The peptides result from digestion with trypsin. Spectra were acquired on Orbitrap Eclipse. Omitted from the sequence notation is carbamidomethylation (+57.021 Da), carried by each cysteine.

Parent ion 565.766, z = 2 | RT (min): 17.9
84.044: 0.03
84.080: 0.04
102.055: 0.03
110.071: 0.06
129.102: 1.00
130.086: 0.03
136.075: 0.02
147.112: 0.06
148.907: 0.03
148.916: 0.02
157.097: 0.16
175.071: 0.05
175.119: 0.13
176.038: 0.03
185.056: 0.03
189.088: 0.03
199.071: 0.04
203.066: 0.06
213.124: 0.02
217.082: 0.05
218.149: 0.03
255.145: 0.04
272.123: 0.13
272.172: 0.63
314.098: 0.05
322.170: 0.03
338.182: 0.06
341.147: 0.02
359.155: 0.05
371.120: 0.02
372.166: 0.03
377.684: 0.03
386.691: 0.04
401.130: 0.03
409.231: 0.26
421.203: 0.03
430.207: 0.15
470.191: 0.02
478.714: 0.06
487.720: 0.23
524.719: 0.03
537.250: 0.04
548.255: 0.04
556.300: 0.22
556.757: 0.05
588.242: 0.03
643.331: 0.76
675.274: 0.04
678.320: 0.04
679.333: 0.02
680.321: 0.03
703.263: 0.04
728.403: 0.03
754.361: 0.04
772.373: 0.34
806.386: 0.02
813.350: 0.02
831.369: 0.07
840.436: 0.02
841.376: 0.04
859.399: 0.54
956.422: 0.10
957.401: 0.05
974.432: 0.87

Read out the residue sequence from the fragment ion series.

The precursor, m/z 565.766 with charge state 2+, has neutral mass 1129.517 Da.

In the y series, reading runs from the C-terminus and begins at water plus a proton (19.018):
y1 175.119: +156.101 = R
y2 272.172: +97.053 = P
y3 409.231: +137.059 = H
y4 556.300: +147.069 = F
y5 643.331: +87.031 = S
y6 772.373: +129.042 = E
y7 859.399: +87.026 = S
y8 974.432: +115.033 = D
Step from the last y ion to MH+: 156.09 = a gap that fits R, or G + V (order open)

Series: b; read from: N-terminus; start: a proton (1.007):
b(n) 157.097: +156.090 = a gap that fits R, or G + V (order open)
b(n) 272.123: +115.026 = D
b(n) 359.155: +87.032 = S

Reading, N- to C-terminus: (156.090 Da)DSESFHPR (unresolved stretches are given as masses).

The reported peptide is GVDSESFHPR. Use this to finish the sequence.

GV weighs 156.090, for the gap of 156.090.
The peptide's calculated mass is 1129.515 Da.

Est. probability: 99%
Peak labels:
y1 175.119
y2 272.172
y3 409.231
y4 556.300
y5 643.331
y5^2 322.170
y6 772.373
y6^2 386.691
y7 859.399
y7^2 430.207
y8 974.432
y8^2 487.720
y9^2 537.250
b2 157.097
b3 272.123
b4 359.155
b9^2 478.714
y2-NH3 255.145
y6-H2O 754.361
y6-H2O^2 377.684
y7-H2O^2 421.203
y8-NH3 957.401
b4-H2O 341.147
b5-H2O 470.191
a2 129.102
precursor-H2O^2 556.757
int. DS-CO 175.071
int. DS-H2O 185.056
int. SE-CO 189.088
int. SE-H2O 199.071
int. DS 203.066
int. SE 217.082
int. SFH 372.166
imm. E-H2O 84.044
imm. E 102.055
imm. H 110.071